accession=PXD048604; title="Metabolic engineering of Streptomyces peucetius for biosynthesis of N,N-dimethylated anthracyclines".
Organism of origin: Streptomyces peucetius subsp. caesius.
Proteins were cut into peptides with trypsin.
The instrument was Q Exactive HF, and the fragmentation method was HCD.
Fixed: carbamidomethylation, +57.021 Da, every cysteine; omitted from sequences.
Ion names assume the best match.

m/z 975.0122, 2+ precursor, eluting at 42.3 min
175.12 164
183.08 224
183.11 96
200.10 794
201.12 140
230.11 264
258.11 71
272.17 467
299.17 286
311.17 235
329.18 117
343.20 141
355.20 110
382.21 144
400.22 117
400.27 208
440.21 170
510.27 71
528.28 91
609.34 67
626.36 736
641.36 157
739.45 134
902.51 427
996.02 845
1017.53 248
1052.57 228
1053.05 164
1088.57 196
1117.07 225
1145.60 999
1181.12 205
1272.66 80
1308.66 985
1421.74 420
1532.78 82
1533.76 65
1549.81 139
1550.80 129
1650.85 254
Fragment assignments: 175.12 y1 | 272.17 y2 | 400.27 y3 | 626.36 y5 | 739.45 y6 | 902.51 y7 | 1017.53 y8 | 1088.57 y9 | 1145.60 y10 | 1308.66 y11 | 1421.74 y12 | 1549.81 y13 | 1650.85 y14 | 200.10 b2 | 299.17 b3 | 400.22 b4 | 528.28 b5 | 641.36 b6 | 609.34 y5-NH3 | 1532.78 y13-NH3 | 183.08 b2-NH3 | 382.21 b4-H2O | 510.27 b5-H2O | 183.11 internal VT-H2O | 201.12 internal VT | 230.11 internal TQ | 311.17 internal QVT-H2O | 329.18 internal QVT | 343.20 internal TQL | 355.20 internal PEK
Proposed peptides:
#1 AQVTQLYGADYLPEKPR, 0.99
Molecular formula: C88H137N23O27
Calculated monoisotopic mass: 1948.0054 Da
Error: +2.3 ppm
Share of listed intensity explained: 80%
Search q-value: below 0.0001